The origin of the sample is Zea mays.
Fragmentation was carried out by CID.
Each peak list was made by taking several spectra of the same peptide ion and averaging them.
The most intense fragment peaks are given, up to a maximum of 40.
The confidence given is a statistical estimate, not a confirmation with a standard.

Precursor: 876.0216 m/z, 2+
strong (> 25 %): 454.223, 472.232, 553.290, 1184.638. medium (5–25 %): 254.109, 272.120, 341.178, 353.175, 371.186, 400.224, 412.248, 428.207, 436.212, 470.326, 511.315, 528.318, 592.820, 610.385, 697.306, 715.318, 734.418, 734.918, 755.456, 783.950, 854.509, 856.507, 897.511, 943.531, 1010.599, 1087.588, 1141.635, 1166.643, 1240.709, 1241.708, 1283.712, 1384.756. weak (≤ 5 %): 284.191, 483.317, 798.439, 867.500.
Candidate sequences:
- ALVQVVMGVNLVKPQR	0.99
Modified residues: none
Molecular formula: C78H139N23O20S
Calculated mass: 1750.0287 Da
Matched intensity: 28%
Residues whose order the peaks leave open: A1-L2, N10-V12, P14-R16
What each peak is: b3 at 284.191; y3 at 400.224; b4 at 412.248; a5 at 483.317; b5 at 511.315; y4 at 528.318; b6 at 610.385; y13^2 at 734.418; y13^2 iso1 at 734.918; y14^2 at 783.950; b8 at 798.439; y7 at 854.509; precursor-NH3^2 at 867.500; b9 at 897.511; y9 at 1010.599; y10 at 1141.635; y11 at 1240.709; y11 iso1 at 1241.708